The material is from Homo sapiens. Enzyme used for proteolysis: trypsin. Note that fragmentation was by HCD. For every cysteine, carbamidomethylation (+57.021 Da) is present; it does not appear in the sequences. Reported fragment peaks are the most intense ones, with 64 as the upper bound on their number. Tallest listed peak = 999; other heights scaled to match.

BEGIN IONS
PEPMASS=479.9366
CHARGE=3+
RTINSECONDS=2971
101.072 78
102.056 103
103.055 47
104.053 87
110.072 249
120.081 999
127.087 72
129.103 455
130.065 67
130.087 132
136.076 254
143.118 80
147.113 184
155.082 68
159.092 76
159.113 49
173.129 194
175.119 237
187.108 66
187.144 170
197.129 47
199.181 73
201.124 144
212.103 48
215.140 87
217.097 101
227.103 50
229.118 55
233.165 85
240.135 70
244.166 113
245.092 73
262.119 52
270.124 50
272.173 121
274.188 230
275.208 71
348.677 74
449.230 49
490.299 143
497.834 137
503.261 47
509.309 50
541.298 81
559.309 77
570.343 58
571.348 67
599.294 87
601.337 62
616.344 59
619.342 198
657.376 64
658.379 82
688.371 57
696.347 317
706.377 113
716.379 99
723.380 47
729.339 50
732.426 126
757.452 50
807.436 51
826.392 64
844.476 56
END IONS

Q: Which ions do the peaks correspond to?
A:
147.113	y1 +K
275.208	y2 +K
490.299	y4 +SQ
619.342	y5 +E
732.426	y6 +L
541.298	y9²⁺ +TTF
559.309	b5
706.377	b6 +F
129.103	y1-H2O
130.087	y1-NH3
601.337	y5-H2O
227.103	b2-NH3
688.371	b6-H2O
101.072	imm Q
102.056	imm E
120.081	imm F

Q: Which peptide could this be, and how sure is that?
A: KDLTTFLESQKK
Reliability: 99%

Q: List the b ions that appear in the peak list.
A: b5 and b6.

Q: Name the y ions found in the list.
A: y1, y2, y4, y5, y6 and y9.